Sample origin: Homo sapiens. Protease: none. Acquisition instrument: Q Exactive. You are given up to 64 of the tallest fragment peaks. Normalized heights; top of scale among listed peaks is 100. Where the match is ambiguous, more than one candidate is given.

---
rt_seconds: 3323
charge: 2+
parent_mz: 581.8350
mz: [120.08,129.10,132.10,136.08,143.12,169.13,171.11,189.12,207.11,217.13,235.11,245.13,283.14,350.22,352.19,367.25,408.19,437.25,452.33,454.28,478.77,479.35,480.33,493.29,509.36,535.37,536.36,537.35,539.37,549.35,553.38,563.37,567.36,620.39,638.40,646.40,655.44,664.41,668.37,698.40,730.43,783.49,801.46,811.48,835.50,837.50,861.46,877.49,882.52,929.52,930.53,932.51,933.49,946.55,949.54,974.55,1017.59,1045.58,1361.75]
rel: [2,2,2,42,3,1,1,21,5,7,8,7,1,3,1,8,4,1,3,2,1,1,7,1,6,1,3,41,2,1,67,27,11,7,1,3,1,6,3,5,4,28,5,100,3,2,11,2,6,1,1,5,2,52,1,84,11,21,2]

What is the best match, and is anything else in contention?
LPRVTPFYAV [almost certain]

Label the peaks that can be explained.
imm. F (120.08) | imm. Y (136.08) | y_2-H2O (171.11) | y_2 (189.12) | YA-CO internal (207.11) | PF-CO internal (217.13) | YA internal (235.11) | PF internal (245.13) | b_3-NH3 (350.22) | y_3 (352.19) | b_3 (367.25) | PFY internal (408.19) | PRVT internal (454.28) | b_8-H2O 2+ (478.77) | a_5 (539.37) | b_5-H2O (549.35) | b_5 (567.36) | b_6-H2O (646.40) | b_6 (664.41) | PRVTPF internal (698.40) | a_7 (783.49) | b_7 (811.48) | a_8 (946.55) | b_8 (974.55) | a_9 (1017.59) | b_9 (1045.58)